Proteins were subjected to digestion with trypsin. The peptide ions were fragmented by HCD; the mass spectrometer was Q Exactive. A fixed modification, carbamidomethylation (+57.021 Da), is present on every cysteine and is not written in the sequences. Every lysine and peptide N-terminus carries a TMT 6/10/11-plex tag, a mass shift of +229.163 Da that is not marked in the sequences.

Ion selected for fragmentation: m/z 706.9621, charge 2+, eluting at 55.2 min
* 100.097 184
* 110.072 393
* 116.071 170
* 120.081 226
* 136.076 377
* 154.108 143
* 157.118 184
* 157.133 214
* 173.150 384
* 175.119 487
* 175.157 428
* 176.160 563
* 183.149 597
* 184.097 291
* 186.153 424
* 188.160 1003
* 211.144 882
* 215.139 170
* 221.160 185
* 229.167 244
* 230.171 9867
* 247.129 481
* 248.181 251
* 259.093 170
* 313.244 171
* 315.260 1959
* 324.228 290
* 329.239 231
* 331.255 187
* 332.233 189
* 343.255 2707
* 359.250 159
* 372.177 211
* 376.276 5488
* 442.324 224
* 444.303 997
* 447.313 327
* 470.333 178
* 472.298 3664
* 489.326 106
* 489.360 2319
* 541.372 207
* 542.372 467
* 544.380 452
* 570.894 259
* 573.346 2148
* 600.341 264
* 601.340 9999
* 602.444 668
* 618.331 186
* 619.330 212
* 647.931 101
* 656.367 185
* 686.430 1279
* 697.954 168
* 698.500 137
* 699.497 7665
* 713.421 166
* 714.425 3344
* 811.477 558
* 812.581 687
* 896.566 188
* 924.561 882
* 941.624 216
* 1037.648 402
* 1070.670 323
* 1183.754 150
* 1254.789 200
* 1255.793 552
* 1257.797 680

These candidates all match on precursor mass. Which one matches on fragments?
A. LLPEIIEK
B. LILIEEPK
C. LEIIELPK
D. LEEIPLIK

Option D. Matched fragment ions of the b and y series: 4 for A, 4 for B, 6 for C and 14 for D.

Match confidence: almost certain
Peak annotations:
| m/z | ion |
|---|---|
| 183.149 | int IP-CO |
| 211.144 | int IP |
| 230.171 | cleaved tag |
| 259.093 | int EE |
| 315.260 | a1 |
| 324.228 | int IPL |
| 343.255 | b1 |
| 359.250 | y1-NH3 |
| 372.177 | int EEI |
| 376.276 | y1 |
| 444.303 | a2 |
| 472.298 | b2 |
| 489.360 | y2 |
| 573.346 | a3 |
| 601.340 | b3 |
| 602.444 | y3 |
| 686.430 | a4 |
| 697.954 | parent-H2O++ |
| 699.497 | y4 |
| 714.425 | b4 |
| 811.477 | b5 |
| 812.581 | y5 |
| 896.566 | a6 |
| 924.561 | b6 |
| 941.624 | y6 |
| 1037.648 | b7 |
| 1070.670 | y7 |